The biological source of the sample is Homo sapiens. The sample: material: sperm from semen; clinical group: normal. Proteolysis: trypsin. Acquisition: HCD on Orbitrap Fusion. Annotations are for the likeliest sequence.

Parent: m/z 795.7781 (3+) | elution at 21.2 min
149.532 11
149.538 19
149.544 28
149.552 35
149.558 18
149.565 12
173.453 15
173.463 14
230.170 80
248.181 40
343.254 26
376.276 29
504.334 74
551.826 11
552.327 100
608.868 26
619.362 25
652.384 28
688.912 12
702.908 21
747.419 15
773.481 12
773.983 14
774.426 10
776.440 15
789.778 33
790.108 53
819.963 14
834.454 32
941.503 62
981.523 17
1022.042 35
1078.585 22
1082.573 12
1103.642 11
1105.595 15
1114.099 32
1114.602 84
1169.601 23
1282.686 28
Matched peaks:
376.276 y1
504.334 y2
619.362 y3
747.419 y4
834.454 y5
981.523 y6
1082.573 y7
1169.601 y8
1282.686 y9
1022.042 y14^2
343.254 b1
1103.642 b6
552.327 b6^2
608.868 b7^2
652.384 b8^2
702.908 b9^2
776.440 b10^2
819.963 b11^2
941.503 b13^2
789.778 prec-H2O^3
790.108 prec-NH3^3
230.170 intact tag
Possible peptides:
* [+229.1629]-LSSNK[+229.1629]DISTFSQDQK[+229.1629] | 99%
PTMs: a TMT 6/10/11-plex tag on the N-terminus, a TMT 6/10/11-plex tag on K5 and a TMT 6/10/11-plex tag on K15
Precursor error: -1.3 ppm
Matched intensity: 65%
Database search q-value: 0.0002
Protein: Fibrous sheath-interacting protein 2 (FSIP2, Q5CZC0)
Location: 1085-1099
Organism: Homo sapiens
Precursor neutral mass: 2384.312 Da
Order taken from the database: S2-D6